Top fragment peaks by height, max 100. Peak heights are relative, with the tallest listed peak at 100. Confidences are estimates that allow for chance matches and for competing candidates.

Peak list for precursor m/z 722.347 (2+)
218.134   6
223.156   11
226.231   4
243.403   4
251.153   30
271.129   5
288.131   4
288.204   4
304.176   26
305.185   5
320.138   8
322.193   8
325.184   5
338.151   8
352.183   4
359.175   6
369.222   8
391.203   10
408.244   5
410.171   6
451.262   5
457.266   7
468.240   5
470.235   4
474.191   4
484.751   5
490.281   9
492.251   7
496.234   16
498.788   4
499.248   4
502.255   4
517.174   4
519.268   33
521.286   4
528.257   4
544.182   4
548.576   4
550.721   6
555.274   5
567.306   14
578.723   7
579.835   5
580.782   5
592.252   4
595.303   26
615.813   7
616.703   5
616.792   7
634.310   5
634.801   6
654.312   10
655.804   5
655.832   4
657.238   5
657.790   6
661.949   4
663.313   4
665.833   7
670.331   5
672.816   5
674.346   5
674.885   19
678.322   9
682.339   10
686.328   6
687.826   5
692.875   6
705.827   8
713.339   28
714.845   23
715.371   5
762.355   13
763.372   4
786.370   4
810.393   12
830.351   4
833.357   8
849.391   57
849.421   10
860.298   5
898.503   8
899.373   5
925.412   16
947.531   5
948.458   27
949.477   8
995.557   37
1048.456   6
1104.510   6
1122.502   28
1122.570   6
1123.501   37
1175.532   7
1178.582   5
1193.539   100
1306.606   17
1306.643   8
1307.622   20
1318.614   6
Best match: HLAC(+71.04)VSQDGC(+71.04)LR 99%
Formula: C58H98N20O19S2
Intensity explained: 51%
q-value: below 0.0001
Protein: Dystrophia myotonica WD repeat-containing protein (DMWD, Q09019)
Location: 298-309
Organism: Homo sapiens
Measured neutral mass: 1442.679 Da
Order not shown by the fragments: G9-C10, L11-R12
Fragment annotation: y10 1193.539, y7 849.391, y9 isotope 1123.501, y4 519.268, b2 251.153, y9 1122.502, p-H2O++ 713.339, y8 948.458, b3-H2O 304.176, b5 595.303, y11 1306.606, b8 925.412, b4 496.234, a5 567.306, y6 762.355, b7 810.393, a2 223.156, b6 682.339, b3 322.193, y10-H2O 1175.532, internal LAC(+71.04) 359.175, y9-H2O 1104.510, a4 468.240, y2 288.204

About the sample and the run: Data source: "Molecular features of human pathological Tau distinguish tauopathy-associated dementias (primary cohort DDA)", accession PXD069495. This sample is of Homo sapiens origin. Sample conditions: material: cerebral cortex; clinical group: chronic traumatic encephalopathy; extract: sarkosyl-insoluble fraction. Digestion of the proteins employed trypsin. The instrument used was timsTOF Pro.